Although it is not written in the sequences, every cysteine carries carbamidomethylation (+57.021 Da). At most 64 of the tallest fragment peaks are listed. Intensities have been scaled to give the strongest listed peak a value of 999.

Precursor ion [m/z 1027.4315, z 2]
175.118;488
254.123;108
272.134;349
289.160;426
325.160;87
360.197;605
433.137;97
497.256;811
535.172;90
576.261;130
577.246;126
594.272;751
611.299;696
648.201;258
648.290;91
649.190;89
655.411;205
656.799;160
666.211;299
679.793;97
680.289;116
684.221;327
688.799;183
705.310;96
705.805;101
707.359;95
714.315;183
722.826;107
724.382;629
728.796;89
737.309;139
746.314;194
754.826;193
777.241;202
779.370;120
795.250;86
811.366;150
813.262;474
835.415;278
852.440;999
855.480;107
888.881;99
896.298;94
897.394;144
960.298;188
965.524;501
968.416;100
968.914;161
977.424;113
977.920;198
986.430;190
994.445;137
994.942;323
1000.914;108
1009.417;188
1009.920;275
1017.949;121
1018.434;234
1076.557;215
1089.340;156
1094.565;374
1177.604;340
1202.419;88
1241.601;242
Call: MEGDLNEM[+15.9949]EIQLNHANR with an aluminium ion in place of three protons (+23.958 Da) (unlocalised)
Probability correct: 90%
Annotation:
175.118;488 y1
254.123;108 unknown
272.134;349 y2-NH3
289.160;426 y2
325.160;87 unknown
360.197;605 y3
433.137;97 b4
497.256;811 y4
535.172;90 unknown
576.261;130 unknown
577.246;126 unknown
594.272;751 y5-NH3
611.299;696 y5
648.201;258 unknown
648.290;91 unknown
649.190;89 unknown
655.411;205 unknown
656.799;160 unknown
666.211;299 unknown
679.793;97 unknown
680.289;116 unknown
684.221;327 unknown
688.799;183 y11-H2O 2+
705.310;96 unknown
705.805;101 unknown
707.359;95 y6-NH3
714.315;183 unknown
722.826;107 y12-CH4SO 2+
724.382;629 y6
728.796;89 unknown
737.309;139 unknown
746.314;194 y12-NH3 2+
754.826;193 y12 2+
777.241;202 unknown
779.370;120 y13-CH4SO 2+
795.250;86 b7-H2O
811.366;150 y13 2+
813.262;474 b7
835.415;278 y7-NH3
852.440;999 y7
855.480;107 unknown
888.881;99 y15-NH3 2+
896.298;94 b8-CH4SO
897.394;144 y15 2+
960.298;188 b8
965.524;501 y8
968.416;100 unknown
968.914;161 unknown
977.424;113 unknown
977.920;198 unknown
986.430;190 unknown
994.445;137 unknown
994.942;323 unknown
1000.914;108 unknown
1009.417;188 unknown
1009.920;275 unknown
1017.949;121 unknown
1018.434;234 precursor-H2O 2+
1076.557;215 y9-H2O
1089.340;156 b9
1094.565;374 y9
1177.604;340 y10-CH4SO
1202.419;88 b10
1241.601;242 y10

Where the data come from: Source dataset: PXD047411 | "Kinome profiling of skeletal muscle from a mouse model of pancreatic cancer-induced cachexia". Sample origin: Mus musculus. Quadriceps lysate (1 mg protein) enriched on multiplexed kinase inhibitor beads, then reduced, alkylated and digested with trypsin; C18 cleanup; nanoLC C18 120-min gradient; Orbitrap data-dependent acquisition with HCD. Conditions of this sample: strain: C57BL/6J; material: quadriceps muscle; extract: multiplexed kinase inhibitor bead enrichment. The digest was prepared with trypsin. The instrument in this experiment was Q Exactive HF; ions were fragmented by HCD.